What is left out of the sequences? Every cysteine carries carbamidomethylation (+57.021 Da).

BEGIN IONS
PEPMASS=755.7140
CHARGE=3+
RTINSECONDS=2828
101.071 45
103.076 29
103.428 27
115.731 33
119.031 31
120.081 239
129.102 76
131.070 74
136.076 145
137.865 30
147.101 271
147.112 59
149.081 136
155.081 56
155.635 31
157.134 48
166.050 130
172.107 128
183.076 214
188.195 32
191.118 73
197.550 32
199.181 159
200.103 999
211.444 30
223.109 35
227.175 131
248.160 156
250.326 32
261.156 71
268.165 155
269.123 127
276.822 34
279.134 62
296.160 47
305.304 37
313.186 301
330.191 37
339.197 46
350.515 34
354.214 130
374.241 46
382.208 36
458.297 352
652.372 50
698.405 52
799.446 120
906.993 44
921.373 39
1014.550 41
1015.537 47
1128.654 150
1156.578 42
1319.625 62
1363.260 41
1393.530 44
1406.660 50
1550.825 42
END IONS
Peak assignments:
  147.112 y1
  248.160 y2
  458.297 y4
  652.372 y6
  799.446 y7
  1156.578 y10
  1319.625 y11
  1406.660 y12
  200.103 b2
  313.186 b3
  129.102 y1-H2O
  183.076 b2-NH3
  296.160 b3-NH3
  172.107 a2
  199.181 int LL-CO
  227.175 int LL
  101.071 imm(Q)
  120.081 imm(F)
  136.076 imm(Y)
Call: AQLLATFNSYNDQFGHPITK, probability 0.99
Modified residues: none; Chemical formula: C103H153N27O31; Calculated monoisotopic mass: 2264.1226 Da; Explained intensity: 58%; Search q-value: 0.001; Residues whose order the peaks leave open: A1-Q2, L4-N8, N11-Q13, G15-H16, P17-I18

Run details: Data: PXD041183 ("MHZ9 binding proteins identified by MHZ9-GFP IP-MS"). The sample was prepared from Oryza sativa. Conditions of this sample: material: etiolated seedlings; treatment: ethylene; dose: 10 μL/L; time: 8 h ethylene, 2-day-old seedlings; extract: GFP-Trap immunoprecipitation. Protein cleavage by trypsin. The mass spectrometer was Q Exactive.